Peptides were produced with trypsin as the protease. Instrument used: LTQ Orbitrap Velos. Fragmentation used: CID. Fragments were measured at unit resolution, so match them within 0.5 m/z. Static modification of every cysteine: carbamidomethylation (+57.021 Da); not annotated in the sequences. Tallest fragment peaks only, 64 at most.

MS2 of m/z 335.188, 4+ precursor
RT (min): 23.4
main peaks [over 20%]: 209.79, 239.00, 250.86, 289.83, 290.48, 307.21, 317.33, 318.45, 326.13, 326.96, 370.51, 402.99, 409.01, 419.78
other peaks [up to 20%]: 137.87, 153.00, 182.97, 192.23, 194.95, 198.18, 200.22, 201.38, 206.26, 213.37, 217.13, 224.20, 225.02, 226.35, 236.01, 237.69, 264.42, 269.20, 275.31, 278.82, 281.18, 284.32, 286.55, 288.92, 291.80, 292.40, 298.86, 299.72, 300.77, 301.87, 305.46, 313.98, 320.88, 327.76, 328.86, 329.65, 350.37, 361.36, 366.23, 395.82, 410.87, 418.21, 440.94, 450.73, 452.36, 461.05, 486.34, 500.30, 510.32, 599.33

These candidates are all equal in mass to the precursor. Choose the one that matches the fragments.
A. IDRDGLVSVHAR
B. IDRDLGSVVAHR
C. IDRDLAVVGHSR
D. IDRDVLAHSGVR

IDRDVLAHSGVR, option D.

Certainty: 90%
Peak identities:
ion	m/z
y(2)²⁺	137.87
y(4)	418.21
y(7)²⁺	370.51
y(8)²⁺	419.78
y(11)³⁺	409.01
b(4)	500.30
b(4)²⁺	250.86
b(5)	599.33
b(8)²⁺	461.05
y(8)-H2O²⁺	410.87
y(4)²⁺ or y(6)³⁺	209.79